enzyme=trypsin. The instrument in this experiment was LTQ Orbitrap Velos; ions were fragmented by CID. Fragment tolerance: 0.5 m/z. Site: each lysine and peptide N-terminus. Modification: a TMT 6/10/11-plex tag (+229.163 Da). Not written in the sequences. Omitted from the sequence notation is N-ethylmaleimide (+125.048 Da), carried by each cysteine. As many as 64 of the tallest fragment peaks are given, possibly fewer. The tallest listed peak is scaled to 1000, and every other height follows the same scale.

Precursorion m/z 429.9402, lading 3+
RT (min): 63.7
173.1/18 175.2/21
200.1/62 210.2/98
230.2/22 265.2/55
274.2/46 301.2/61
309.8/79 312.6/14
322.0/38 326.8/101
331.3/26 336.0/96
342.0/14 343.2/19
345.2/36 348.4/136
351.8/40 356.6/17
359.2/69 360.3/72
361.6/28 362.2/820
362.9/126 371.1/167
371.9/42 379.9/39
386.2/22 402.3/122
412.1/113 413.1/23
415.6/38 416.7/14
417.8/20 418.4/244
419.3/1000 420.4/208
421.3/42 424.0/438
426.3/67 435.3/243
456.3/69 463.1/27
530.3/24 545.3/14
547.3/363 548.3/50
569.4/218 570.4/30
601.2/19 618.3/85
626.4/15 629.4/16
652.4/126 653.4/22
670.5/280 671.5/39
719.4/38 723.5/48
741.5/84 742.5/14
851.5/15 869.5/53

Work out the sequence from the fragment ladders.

Precursor (3+) at m/z 429.9402: neutral mass 1286.799 Da.

Stepping through the y ions from the C-terminus, beginning from water plus a proton (19.018):
y1 175.2: +156.2 = R
y3 419.3: +244.1 = a gap consistent with D + E, or F + P, or L/I + M, or M(+15.99) + P
y4 547.3: +128.0 = Q
y5 618.3: +71.0 = A
y6 719.4: +101.1 = T
Whole peptide (MH+) minus the last y ion: 568.4 = a stretch that the mass alone does not identify

The b-ion series, read from the N-terminus, with a start of 1.007 (one proton):
b1 343.2: +342.2 = L/I with the terminal +229.16
b2 456.3: +113.1 = L/I
b3 569.4: +113.1 = L/I
b4 670.5: +101.1 = T
b5 741.5: +71.0 = A
b6 869.5: +128.0 = Q
Last b -> MH+ - H2O (whole peptide): 400.3 = a stretch that the mass alone does not identify

These steps get as far as LLLTAQ(244.1 Da)R, leaving the gaps open. Any L could be I.

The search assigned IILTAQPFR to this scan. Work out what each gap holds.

244.1 = PF (calculated 244.121)
The peptide's calculated mass is 1286.791 Da.

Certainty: high
Peaks accounted for:
m/z 175.2: y1
m/z 210.2: y3(2+)
m/z 274.2: y4(2+)
m/z 309.8: y5(2+)
m/z 326.8: b4-H2O(2+)
m/z 336.0: b4(2+)
m/z 343.2: b1
m/z 360.3: y6(2+)
m/z 362.2: b5-H2O(2+)
m/z 371.1: b5(2+)
m/z 402.3: y3-NH3
m/z 419.3: y3
m/z 420.4: y3 iso1
m/z 424.0: parent-H2O(3+)
m/z 435.3: b6(2+)
m/z 456.3: b2
m/z 547.3: y4
m/z 569.4: b3
m/z 570.4: b3 iso1
m/z 618.3: y5
m/z 652.4: b4-H2O
m/z 653.4: b4-H2O iso1
m/z 670.5: b4
m/z 671.5: b4 iso1
m/z 719.4: y6
m/z 723.5: b5-H2O
m/z 741.5: b5
m/z 742.5: b5 iso1
m/z 869.5: b6